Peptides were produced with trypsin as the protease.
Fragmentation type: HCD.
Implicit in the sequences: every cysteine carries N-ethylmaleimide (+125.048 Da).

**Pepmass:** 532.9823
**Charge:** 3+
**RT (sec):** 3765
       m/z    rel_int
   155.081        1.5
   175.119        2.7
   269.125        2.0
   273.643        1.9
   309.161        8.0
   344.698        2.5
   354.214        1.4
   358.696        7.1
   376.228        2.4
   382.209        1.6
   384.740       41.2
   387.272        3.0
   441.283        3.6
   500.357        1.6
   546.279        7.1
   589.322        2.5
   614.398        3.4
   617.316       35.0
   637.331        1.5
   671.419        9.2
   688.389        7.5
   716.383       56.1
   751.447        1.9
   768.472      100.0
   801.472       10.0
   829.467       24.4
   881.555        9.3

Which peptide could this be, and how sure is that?
RFGGQAVIPGNILVR
Conf.: firm, 99%

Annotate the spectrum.
155.08 int(PG), 175.12 y1+, 269.13 int(PGN), 273.64 b5++, 309.16 b6++, 358.70 b7++, 376.23 y7-NH3++, 382.21 int(IPGN), 384.74 y7++, 387.27 y3+, 441.28 y8++, 500.36 y4+, 546.28 b5+, 589.32 a6+, 614.40 y5+, 617.32 b6+, 671.42 y6+, 688.39 a7+, 716.38 b7+, 751.45 y7-NH3+, 768.47 y7+, 801.47 a8+, 829.47 b8+, 881.56 y8+

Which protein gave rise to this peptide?
Large ribosomal subunit protein bL27m (RHTO0S_03e04434g, A0A061AKN9, Rhodotorula toruloides), residues 61 to 75 (not unique: other genes encoding it, 1).

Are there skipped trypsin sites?
1 in total, after R1.